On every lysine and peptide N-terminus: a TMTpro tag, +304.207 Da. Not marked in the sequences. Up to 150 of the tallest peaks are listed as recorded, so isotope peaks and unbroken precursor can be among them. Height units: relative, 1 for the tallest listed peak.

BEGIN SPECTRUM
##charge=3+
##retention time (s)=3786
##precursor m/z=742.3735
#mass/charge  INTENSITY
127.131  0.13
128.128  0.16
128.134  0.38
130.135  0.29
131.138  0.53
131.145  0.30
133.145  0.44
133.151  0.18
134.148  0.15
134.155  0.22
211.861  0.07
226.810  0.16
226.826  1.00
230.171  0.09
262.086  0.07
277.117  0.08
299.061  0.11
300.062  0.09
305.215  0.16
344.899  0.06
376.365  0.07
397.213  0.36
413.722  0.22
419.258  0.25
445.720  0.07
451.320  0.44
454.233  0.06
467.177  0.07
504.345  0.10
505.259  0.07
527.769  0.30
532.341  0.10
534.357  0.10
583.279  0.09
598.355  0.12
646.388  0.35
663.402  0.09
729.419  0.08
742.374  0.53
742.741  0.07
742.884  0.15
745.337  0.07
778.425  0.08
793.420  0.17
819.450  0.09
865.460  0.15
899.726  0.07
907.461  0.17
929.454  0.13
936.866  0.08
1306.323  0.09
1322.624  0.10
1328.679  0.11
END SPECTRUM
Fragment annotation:
  451.32 y1
  598.36 y2
  929.45 y5
  419.26 b1
  532.34 b2
  646.39 b3
  793.42 b4
  907.46 b5
  534.36 y2-CH4SO
  663.40 y3-CH4SO
  778.43 y4-CH4SO
  865.46 y5-CH4SO
  729.42 b4-CH4SO
  504.35 a2
  742.37 p 3+
  305.22 whole tag
  127.13 reporter ion
  128.13 reporter ion
  128.13 reporter ion
  130.14 reporter ion
  131.14 reporter ion
  131.15 reporter ion
  133.15 reporter ion
  133.15 reporter ion
  134.15 reporter ion
  134.16 reporter ion
Interpretation: NLNM(ox)NFELSDEM(ox)K - 99%
PTMs: oxidation on M4 and oxidation on M12 | Formula: C82[13C]14H155N19[15N]4O32S2 | Calculated monoisotopic mass: 2224.1001 Da | Intensity explained: 60% | Stretches of unproven order: F6-L8, S9-E11

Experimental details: Cleavage enzyme: trypsin. Instrument | Orbitrap Fusion Lumos.